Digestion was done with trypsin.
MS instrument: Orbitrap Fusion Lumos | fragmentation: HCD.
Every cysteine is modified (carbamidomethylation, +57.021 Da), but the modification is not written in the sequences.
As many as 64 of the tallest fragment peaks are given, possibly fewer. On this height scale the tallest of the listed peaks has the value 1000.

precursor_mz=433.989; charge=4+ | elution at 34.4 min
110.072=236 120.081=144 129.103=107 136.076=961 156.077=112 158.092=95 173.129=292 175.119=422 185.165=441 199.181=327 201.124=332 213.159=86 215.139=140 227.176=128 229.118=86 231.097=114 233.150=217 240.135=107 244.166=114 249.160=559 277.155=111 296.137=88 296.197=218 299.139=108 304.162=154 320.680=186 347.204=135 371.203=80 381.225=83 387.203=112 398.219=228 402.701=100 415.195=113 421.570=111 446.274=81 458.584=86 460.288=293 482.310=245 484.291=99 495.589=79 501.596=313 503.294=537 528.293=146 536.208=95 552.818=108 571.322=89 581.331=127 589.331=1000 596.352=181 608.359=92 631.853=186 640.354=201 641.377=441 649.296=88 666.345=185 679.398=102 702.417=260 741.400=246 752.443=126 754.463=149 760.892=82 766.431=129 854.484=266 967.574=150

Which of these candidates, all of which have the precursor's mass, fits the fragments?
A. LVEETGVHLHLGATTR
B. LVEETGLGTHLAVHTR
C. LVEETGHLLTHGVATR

The answer is C, LVEETGHLLTHGVATR.

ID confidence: very strong, 99%
Labelled peaks:
y_5: 503.29
a_2: 185.17
y_1: 175.12
y_8: 854.48
y_7: 741.40
imm H: 110.07
y_6: 640.35
y_12++: 631.85
y_6++: 320.68
y_9: 967.57
y_3: 347.20
y_11++: 581.33
y_12+++: 421.57
y_10++: 552.82
y_9++: 484.29
y_1-NH3: 158.09
internal TGH: 296.14
b_2: 213.16
y_14++: 760.89
y_4: 446.27
y_7++: 371.20